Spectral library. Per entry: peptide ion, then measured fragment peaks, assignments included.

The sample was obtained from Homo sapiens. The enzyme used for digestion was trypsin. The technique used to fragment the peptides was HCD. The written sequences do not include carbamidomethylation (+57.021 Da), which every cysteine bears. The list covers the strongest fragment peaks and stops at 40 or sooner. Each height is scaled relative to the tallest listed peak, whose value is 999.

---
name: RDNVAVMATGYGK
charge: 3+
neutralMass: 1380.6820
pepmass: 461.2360
ms2:
  104.053: 308  # imm(M)
  110.072: 775
  120.081: 73
  129.066: 174
  129.103: 214  # y1-H2O
  130.087: 59  # y1-NH3
  136.076: 91  # imm(Y)
  147.113: 133  # y1
  173.129: 91
  175.119: 69
  204.135: 180  # y2
  209.104: 78
  212.065: 127
  212.103: 89
  239.114: 54
  240.098: 185
  275.125: 89
  278.646: 96  # b5++
  367.197: 91  # y3
  386.178: 289  # b3
  424.220: 189  # y4
  454.204: 56
  457.252: 131  # a4
  485.247: 615  # b4
  492.260: 85
  520.770: 151
  525.268: 400  # y5
  528.290: 148  # a5
  556.285: 999  # b5
  578.294: 89  # y6-H2O
  596.305: 638  # y6
  600.311: 106
  627.358: 228  # a6
  655.353: 738  # b6
  709.335: 58  # y7-H2O
  713.394: 69
  727.346: 571  # y7
  786.394: 122  # b7
  826.414: 253  # y8
  857.430: 55  # b8
Confidence: firm, 99%

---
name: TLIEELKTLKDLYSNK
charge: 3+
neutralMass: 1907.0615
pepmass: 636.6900
ms2:
  101.072: 145
  102.056: 81  # imm(E)
  110.072: 120
  120.081: 500
  129.102: 751  # y1-H2O
  130.086: 80  # y1-NH3
  136.076: 283  # imm(Y)
  142.123: 43
  143.118: 82
  147.113: 115  # y1
  173.129: 57
  175.119: 95
  177.102: 110
  187.144: 999  # a2
  197.129: 57  # b2-H2O
  199.180: 96
  201.123: 72  # int DL-CO
  205.097: 47
  215.139: 427  # b2
  226.119: 83
  229.119: 40  # int DL
  231.097: 37  # int EE-CO
  242.150: 42
  242.186: 73  # int LK
  243.134: 171  # int IE
  244.131: 58  # y2-NH3
  259.092: 70  # int EE
  261.156: 65  # y2
  348.188: 96  # y3
  372.176: 137  # int IEE
  511.247: 60  # y4
  624.340: 51  # y5
  704.419: 44
  739.359: 64  # y6
  791.429: 66
  847.474: 39  # y14++
  847.974: 52  # y14++ iso1
  867.455: 49  # y7
  980.544: 52  # y8
  1081.589: 88  # y9
Confidence: good, 90%

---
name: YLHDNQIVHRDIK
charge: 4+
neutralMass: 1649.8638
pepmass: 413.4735
ms2:
  101.071: 98  # imm(Q)
  110.072: 384  # imm(H)
  119.049: 125
  129.102: 576  # y1-H2O
  130.086: 154  # y1-NH3
  136.076: 999  # imm(Y)
  147.044: 84
  147.113: 335  # y1
  154.123: 72
  166.061: 68
  166.123: 271
  175.119: 100
  197.115: 70
  249.159: 117  # a2
  251.149: 114  # int LH
  253.092: 104  # int HD
  260.197: 328  # y2
  262.151: 113
  269.149: 97
  297.144: 72
  301.139: 86
  325.690: 75  # y5-H2O++
  330.657: 63
  334.696: 132  # y5++
  367.195: 100
  368.199: 111
  384.232: 179  # y6++
  399.207: 152
  403.691: 107
  409.195: 94  # int HRD
  458.912: 75  # y11+++
  459.245: 94  # y11+++ iso1
  508.264: 209  # int VHRD
  528.252: 76
  531.324: 63  # y4
  558.267: 103
  629.399: 167
  668.383: 139  # y5
  767.443: 80
  771.336: 73  # b6
Confidence: firm, 99%